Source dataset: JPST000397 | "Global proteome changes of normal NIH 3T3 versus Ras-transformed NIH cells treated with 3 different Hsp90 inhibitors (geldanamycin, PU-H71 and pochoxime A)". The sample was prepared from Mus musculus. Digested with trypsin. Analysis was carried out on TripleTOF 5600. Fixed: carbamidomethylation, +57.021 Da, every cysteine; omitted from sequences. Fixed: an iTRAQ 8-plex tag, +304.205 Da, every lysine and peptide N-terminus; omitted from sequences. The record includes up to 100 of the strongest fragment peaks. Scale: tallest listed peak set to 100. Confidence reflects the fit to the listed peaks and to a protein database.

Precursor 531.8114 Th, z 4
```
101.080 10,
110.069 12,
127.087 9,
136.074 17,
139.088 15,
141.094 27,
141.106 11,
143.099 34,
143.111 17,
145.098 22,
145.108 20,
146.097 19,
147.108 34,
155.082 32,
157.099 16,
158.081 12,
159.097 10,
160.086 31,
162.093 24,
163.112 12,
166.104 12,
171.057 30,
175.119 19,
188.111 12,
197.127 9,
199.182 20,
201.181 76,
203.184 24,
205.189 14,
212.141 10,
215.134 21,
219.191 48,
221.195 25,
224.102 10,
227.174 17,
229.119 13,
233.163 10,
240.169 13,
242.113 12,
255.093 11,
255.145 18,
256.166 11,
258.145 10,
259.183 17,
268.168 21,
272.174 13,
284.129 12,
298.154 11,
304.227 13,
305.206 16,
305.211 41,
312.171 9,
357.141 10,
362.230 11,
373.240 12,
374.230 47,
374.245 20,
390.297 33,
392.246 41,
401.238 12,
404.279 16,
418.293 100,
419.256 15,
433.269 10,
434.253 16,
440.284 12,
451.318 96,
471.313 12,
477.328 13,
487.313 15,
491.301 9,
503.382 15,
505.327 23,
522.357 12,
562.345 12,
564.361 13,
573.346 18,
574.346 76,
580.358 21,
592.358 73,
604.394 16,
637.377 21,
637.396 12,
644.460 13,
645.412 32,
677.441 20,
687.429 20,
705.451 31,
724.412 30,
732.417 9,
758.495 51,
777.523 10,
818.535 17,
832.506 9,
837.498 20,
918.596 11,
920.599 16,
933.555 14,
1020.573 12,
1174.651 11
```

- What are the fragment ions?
  y1+ +K 451.318 | y2+ +E 580.358 | y3+ +G 637.377 | y4+ +S 724.412 | y5+ +L 837.498 | y5++ 419.256 | b1+ +S 392.246 | b2+ +I 505.327 | b3+ +S 592.358 | b4+ +I 705.451 | b5+ +I 818.535 | b6+ +D 933.555 | b7+ +S 1020.573 | b9+ +PG 1174.651 | y2-H2O+ 562.345 | b2-H2O+ 487.313 | b3-H2O+ 574.346 | b4-H2O+ 687.429 | a2+ 477.328 | a3+ 564.361 | int(SPG-H2O) 224.102 | int(SPG) 242.113 | int(LSG) 258.145 | int(DSPG) 357.141 | tag ion 305.211

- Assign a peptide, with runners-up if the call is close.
  SISIIDSPGILSGEK
Estimated probability: 99%